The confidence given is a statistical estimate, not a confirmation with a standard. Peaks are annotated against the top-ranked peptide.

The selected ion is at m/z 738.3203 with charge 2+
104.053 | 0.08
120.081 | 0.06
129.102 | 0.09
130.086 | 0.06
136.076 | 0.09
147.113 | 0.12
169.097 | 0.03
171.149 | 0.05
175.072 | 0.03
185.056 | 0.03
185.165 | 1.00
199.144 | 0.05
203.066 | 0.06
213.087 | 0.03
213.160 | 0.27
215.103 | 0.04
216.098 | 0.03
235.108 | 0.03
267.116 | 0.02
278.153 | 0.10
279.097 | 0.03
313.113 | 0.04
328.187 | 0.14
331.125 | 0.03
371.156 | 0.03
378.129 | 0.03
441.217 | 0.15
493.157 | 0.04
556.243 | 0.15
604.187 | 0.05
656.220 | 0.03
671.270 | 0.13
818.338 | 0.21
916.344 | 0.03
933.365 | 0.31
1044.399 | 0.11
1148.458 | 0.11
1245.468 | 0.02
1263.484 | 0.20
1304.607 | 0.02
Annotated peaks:
147.113,y1 +K
278.153,y2 +M
441.217,y3 +Y
556.243,y4 +D
671.270,y5 +D
818.338,y6 +F
933.365,y7 +N(+0.98)
1148.458,y9 +SQ
1263.484,y10 +D
213.160,b2 +LV
328.187,b3 +D
129.102,y1-H2O
130.086,y1-NH3
916.344,y7-NH3
1044.399,y8-NH3
1245.468,y10-H2O
185.165,a2
175.072,internal DS-CO
185.056,internal DS-H2O
203.066,internal DS
215.103,internal VD
216.098,internal SQ
279.097,internal DY
313.113,internal DSQ-H2O
331.125,internal DSQ
378.129,internal N(+0.98)FD
493.157,internal N(+0.98)FDD
104.053,immonium M
120.081,immonium F
136.076,immonium Y
Leading candidate: LVDSQN(+0.98)FDDYMK
Certainty: 99%
Competing matches: n/a
PTMs: deamidation on N6 | Calculated mass: 1474.6286 Da | Share of listed intensity explained: 91% | Cleavages seen: 9 of 11 | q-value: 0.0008 | Species: Dicentrarchus labrax | Order taken from the database: L1-V2, S4-Q5

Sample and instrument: This one is from Dicentrarchus labrax. Sample details: material: liver; time: 85 days of feeding. enzyme=trypsin. What were the spectra measured on? Q Exactive.